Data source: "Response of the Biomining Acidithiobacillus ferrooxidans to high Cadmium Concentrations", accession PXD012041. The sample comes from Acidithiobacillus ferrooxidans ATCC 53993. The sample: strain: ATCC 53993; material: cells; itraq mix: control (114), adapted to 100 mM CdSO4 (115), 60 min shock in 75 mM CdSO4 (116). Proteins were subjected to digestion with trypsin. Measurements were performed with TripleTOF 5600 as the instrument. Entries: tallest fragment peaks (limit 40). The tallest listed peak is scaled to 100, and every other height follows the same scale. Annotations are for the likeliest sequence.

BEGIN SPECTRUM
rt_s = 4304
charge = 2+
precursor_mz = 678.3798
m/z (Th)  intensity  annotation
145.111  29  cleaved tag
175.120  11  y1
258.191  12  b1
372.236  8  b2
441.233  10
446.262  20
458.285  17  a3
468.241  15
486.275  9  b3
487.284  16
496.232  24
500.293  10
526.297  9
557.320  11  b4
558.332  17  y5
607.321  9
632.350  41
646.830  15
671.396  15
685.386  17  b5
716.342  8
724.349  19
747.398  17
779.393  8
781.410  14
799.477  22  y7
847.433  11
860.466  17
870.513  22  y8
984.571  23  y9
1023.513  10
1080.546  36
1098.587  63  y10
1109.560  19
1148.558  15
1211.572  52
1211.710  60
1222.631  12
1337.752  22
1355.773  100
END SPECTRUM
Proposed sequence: [+144.1021]-INNAQLAQIAR
Confidence: probable
PTMs: an iTRAQ 4-plex tag on the N-terminus | Molecular formula: C55[13C]3H102N19[15N]O17 | Theoretical neutral mass: 1354.7803 Da | Matched intensity: 30% | Cleavages seen: 7 of 10 | Species: Acidithiobacillus ferrooxidans | Stretches of unproven order: A7-A10